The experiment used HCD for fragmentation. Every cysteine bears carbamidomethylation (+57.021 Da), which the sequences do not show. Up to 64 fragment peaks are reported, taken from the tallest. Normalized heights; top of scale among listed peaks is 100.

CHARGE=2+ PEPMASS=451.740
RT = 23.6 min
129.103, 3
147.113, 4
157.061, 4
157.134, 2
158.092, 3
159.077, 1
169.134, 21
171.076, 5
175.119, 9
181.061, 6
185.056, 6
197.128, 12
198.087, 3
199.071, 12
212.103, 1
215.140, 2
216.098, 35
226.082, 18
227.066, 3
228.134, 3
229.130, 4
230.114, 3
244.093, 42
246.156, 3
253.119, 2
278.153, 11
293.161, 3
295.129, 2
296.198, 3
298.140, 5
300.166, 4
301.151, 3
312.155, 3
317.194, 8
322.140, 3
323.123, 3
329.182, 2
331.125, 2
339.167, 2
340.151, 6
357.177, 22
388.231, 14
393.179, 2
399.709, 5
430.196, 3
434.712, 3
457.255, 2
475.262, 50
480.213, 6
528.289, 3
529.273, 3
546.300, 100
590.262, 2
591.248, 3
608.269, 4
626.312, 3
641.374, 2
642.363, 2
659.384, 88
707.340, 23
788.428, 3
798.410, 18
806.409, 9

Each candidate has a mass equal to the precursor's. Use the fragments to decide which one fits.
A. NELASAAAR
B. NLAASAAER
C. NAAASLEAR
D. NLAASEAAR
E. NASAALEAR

The answer is A.

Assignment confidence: near certain, 99%
Ion assignments:
y1: 175.119
y2: 246.156
y3: 317.194
y4: 388.231
y5: 475.262
y6: 546.300
y7: 659.384
y8: 788.428
b2: 244.093
b3: 357.177
y1-NH3: 158.092
y2-NH3: 229.130
y3-NH3: 300.166
y5-H2O: 457.255
y6-H2O: 528.289
y6-NH3: 529.273
y7-H2O: 641.374
y7-NH3: 642.363
b2-H2O: 226.082
b2-NH3: 227.066
b3-H2O: 339.167
b3-NH3: 340.151
a2: 216.098
a3: 329.182
int. AS: 159.077
int. ASA-H2O: 212.103
int. ASA: 230.114
int. ASAA: 301.151